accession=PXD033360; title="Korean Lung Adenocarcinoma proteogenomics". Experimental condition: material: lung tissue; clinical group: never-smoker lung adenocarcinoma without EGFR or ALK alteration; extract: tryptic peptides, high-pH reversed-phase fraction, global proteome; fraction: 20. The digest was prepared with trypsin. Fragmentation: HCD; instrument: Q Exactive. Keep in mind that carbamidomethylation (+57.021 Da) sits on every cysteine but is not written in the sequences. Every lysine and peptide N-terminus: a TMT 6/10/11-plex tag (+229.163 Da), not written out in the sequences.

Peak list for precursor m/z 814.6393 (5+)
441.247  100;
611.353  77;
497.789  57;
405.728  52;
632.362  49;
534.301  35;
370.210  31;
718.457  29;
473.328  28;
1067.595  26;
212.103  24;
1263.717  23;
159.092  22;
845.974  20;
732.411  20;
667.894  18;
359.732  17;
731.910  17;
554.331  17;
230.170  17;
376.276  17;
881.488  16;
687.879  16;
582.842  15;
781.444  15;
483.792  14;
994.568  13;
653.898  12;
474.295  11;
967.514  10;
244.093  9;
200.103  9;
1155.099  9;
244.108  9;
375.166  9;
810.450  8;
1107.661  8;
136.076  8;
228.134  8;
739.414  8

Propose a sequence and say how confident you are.
1. LMHQAALLGGLIQDAPNYGWEVAQPVPHDWRK (0.99)

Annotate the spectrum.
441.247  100 [b6++];
611.353  77 [b3];
497.789  57 [b7++];
405.728  52 [b5++];
632.362  49 [y8++];
534.301  35 [y6++];
370.210  31 [b4++];
718.457  29 [y3];
473.328  28 [?];
1067.595  26 [y6];
212.103  24 [PN internal];
1263.717  23 [y8];
159.092  22 [imm W];
845.974  20 [b14++];
732.411  20 [y10++ isotope];
667.894  18 [b11++];
359.732  17 [y3++];
731.910  17 [y10++];
554.331  17 [b8++];
230.170  17 [cleaved tag];
376.276  17 [y1];
881.488  16 [b6];
687.879  16 [y9-NH3++];
582.842  15 [b9++];
781.444  15 [y11++];
483.792  14 [?];
994.568  13 [b7];
653.898  12 [?];
474.295  11 [b2];
967.514  10 [y14++];
244.093  9 [QD internal];
200.103  9 [QA internal];
1155.099  9 [?];
244.108  9 [GW internal];
375.166  9 [PNY internal];
810.450  8 [b5];
1107.661  8 [b8];
136.076  8 [imm Y];
228.134  8 [LGG internal];
739.414  8 [b4]

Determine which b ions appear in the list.
b2, b3, b4, b5, b6, b7, b8, b9, b11 and b14.

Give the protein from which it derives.
Thioredoxin reductase 2, mitochondrial (TXNRD2, Q9NNW7), residues 96 to 127.

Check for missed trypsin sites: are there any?
No cut occurred after R31, so the count is 1.

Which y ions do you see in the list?
y1, y3, y6, y8, y10, y11 and y14.